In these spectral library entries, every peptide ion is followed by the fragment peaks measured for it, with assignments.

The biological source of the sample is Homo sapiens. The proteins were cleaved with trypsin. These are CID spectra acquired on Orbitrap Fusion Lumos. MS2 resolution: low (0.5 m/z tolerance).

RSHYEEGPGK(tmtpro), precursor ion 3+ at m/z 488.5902
155.02	2	?
244.17	2	b2
272.33	4	?
290.27	3	?
293.16	2	?
294.45	2	?
298.28	2	?
302.47	3	?
303.17	100	y3++
303.84	6	?
305.15	2	?
321.09	3	?
322.78	6	?
330.97	4	?
331.66	37	y4++
332.36	3	?
337.16	18	b5++
337.78	3	?
381.18	16	b3
382.19	4	b3 13C
383.13	2	?
387.45	9	?
388.23	5	?
389.08	2	?
391.11	2	?
391.99	2	?
392.71	3	?
394.58	2	?
396.35	13	y5++
401.90	46	b6++
407.84	3	?
412.05	2	?
414.35	2	?
419.13	3	?
421.26	10	b7-H2O++
423.93	2	?
427.74	4	?
428.38	3	?
430.26	61	b7++
439.57	4	?
442.59	4	?
447.25	3	?
448.39	4	?
449.13	2	?
449.98	5	?
451.32	30	y1
452.46	5	y1 13C
453.25	5	?
454.29	3	?
455.86	3	?
458.18	19	?
460.83	3	?
461.90	5	?
462.68	31	?
463.87	3	?
464.49	4	?
465.78	4	?
467.17	8	?
468.83	2	?
470.50	25	?
471.79	6	?
472.43	7	?
473.44	5	?
474.37	2	?
477.10	17	?
477.85	2	?
478.57	16	b8++
479.62	42	?
482.62	80	prec-H2O+++
498.08	2	?
507.09	14	b9++
508.27	47	y2
509.28	5	y2 13C
516.29	4	?
533.15	5	?
542.33	11	y7++
544.21	8	b4
585.92	2	?
587.43	2	?
605.46	31	y3
610.71	5	?
645.24	2	?
652.47	4	?
653.45	3	?
654.30	3	?
655.02	8	?
662.27	23	y4
663.18	5	y4 13C
667.82	2	?
672.50	2	?
673.17	16	b5
674.19	4	b5 13C
703.31	2	?
791.49	6	y5
801.58	3	?
802.23	19	b6
803.30	7	b6 13C
821.24	2	?
859.29	36	b7
860.37	10	b7 13C
Confidence: 99%

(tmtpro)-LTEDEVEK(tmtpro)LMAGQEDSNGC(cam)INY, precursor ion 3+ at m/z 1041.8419
409.21	2	y3
626.19	3	y5
637.28	3	?
740.49	3	?
741.43	3	?
763.33	2	b4
774.37	3	?
777.01	21	b8++
810.52	3	?
827.24	6	y7
833.59	52	b9++
834.76	3	?
851.99	4	?
852.65	11	?
858.20	7	?
875.53	5	?
898.14	3	?
898.89	37	b10++
899.50	35	?
900.41	11	?
905.93	5	?
907.07	3	?
913.46	13	?
921.52	3	?
925.32	6	?
926.46	3	?
934.76	100	b11++
936.12	5	?
936.82	3	?
937.80	9	?
942.19	7	?
943.27	5	?
944.06	2	?
958.01	2	?
961.18	2	?
963.06	19	b12++
966.52	2	?
970.28	4	?
975.38	6	?
976.11	10	?
977.46	4	?
981.62	16	?
983.02	3	?
984.24	4	?
990.28	3	?
991.43	4	b6
995.59	4	?
999.97	7	?
1001.65	3	?
1002.56	9	y15++
1005.79	4	?
1007.28	9	?
1009.86	5	?
1011.58	5	?
1014.09	2	?
1015.60	6	?
1018.06	3	?
1020.53	5	?
1023.94	7	?
1024.91	3	?
1027.34	33	b13++
1029.95	12	?
1030.79	10	?
1033.07	3	?
1067.27	3	?
1071.34	5	y9
1076.41	3	?
1091.83	43	b14++
1129.33	3	?
1133.43	4	?
1146.29	3	?
1147.24	4	?
1148.90	12	b15++
1149.61	22	?
1183.59	3	?
1192.81	20	b16++
1223.56	3	?
1239.32	7	?
1240.44	3	?
1241.62	3	?
1249.88	44	b17++
1251.34	4	?
1256.40	17	y11
1257.32	4	y11 13C
1258.40	4	?
1278.35	12	b18++
1279.14	3	?
1310.35	4	?
1311.35	3	?
1313.39	3	?
1327.53	8	y12
1328.50	5	y12 13C
1358.60	39	b19++
1406.66	13	?
1415.11	96	b20++
1416.47	3	?
1458.51	9	y13
1459.55	6	y13 13C
1472.23	3	?
1572.62	3	?
Confidence: 99%

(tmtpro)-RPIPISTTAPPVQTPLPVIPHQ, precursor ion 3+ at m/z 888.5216
284.34	3	?
294.24	4	?
363.07	5	y3-H2O
364.21	3	?
381.21	32	y3
422.17	3	?
451.33	4	?
479.57	3	?
494.35	4	?
505.11	3	?
523.21	4	?
525.38	4	?
535.57	2	?
563.58	4	?
576.68	4	?
584.19	3	?
585.82	13	b8++
590.10	3	?
599.22	9	?
607.31	4	?
612.29	17	b9-H2O++
620.67	3	?
621.34	75	b9++
622.34	4	?
648.30	2	?
669.66	5	?
670.51	3	?
671.39	3	b3
674.96	3	?
690.29	15	y6
703.14	12	y13-H2O++ or y13-NH3++
711.91	100	y13++
713.09	3	?
718.33	4	b11++
733.49	3	?
747.24	3	?
761.12	3	?
767.94	18	b12++
810.97	3	?
824.75	3	?
832.04	32	b13++
833.35	3	?
834.04	3	?
839.90	19	?
845.40	6	?
846.37	3	?
847.84	4	?
859.54	3	?
860.26	15	?
860.90	14	?
862.19	4	?
863.13	3	?
868.23	9	?
870.56	5	?
873.63	15	b14-H2O++
875.95	4	?
876.61	4	?
900.32	9	y8
901.33	4	y8 13C
929.59	3	?
987.72	46	b16++
1001.48	14	y9
1002.57	3	y9 13C
1018.78	2	?
1024.61	5	?
1042.54	22	?
1043.68	6	?
1071.42	5	?
1076.93	3	?
1085.61	24	b18++
1087.22	3	?
1112.46	4	?
1120.17	4	?
1129.41	9	y10
1133.36	4	?
1142.23	98	b19++
1143.34	3	?
1144.10	4	?
1170.70	3	b8
1213.73	5	?
1215.42	3	?
1216.37	5	?
1228.65	3	y11
1240.91	8	?
1241.67	79	b9
1242.63	29	b9 13C
1243.92	4	?
1244.94	3	?
1245.69	3	?
1252.88	3	?
1253.86	19	?
1254.96	7	?
1325.61	11	y12
1326.71	5	y12 13C
1422.75	31	y13
1423.78	19	y13 13C
1493.63	3	?
1534.80	5	b12
1613.51	4	?
1763.88	4	b14
Confidence: 99%

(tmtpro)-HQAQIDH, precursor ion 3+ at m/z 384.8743
110.00	3	Imm-H
155.97	11	y1
175.09	3	?
199.98	2	?
207.72	7	?
221.72	10	b1++
230.04	10	?
231.02	2	?
247.36	2	?
253.14	2	?
271.24	11	y2
272.17	2	?
280.06	2	?
281.19	2	?
285.01	2	?
285.75	39	b2++
303.13	6	?
305.23	2	?
306.94	3	?
311.10	4	?
311.85	2	?
312.47	2	?
321.35	23	b3++
325.56	3	?
327.95	2	?
329.63	4	?
331.94	2	?
334.52	2	?
337.61	4	?
339.25	4	?
341.18	2	?
342.96	2	?
344.17	2	?
344.82	6	?
347.31	30	y6-H2O++
349.02	16	?
349.75	4	?
350.54	4	?
351.91	27	?
353.50	5	?
354.13	6	?
354.87	16	?
355.96	5	?
356.64	5	?
358.22	12	?
360.39	2	?
361.14	5	?
362.04	2	?
363.17	8	?
363.99	2	?
364.87	16	?
366.05	5	?
367.01	8	?
368.26	3	?
369.58	31	?
370.68	3	?
371.52	5	?
372.17	2	?
373.00	7	?
373.65	9	?
375.95	16	?
378.98	100	prec-H2O+++
405.80	2	?
408.50	3	?
414.28	3	?
425.66	13	?
427.61	2	?
432.33	3	?
441.41	3	?
442.22	38	b1
443.29	4	b1 13C
444.02	3	?
445.48	2	?
451.46	10	?
455.11	2	?
456.67	2	?
460.32	4	?
462.36	2	?
467.48	2	?
475.77	5	?
476.74	4	?
489.02	3	?
489.87	9	?
490.82	11	?
494.16	3	?
495.15	4	?
497.74	35	?
499.23	56	b6++
500.33	2	?
503.41	2	?
507.89	3	?
508.59	2	?
512.33	12	y4
520.65	2	?
570.45	2	?
579.17	2	?
583.16	16	y5
584.14	5	y5 13C
641.22	3	?
693.81	3	?
Confidence: 85%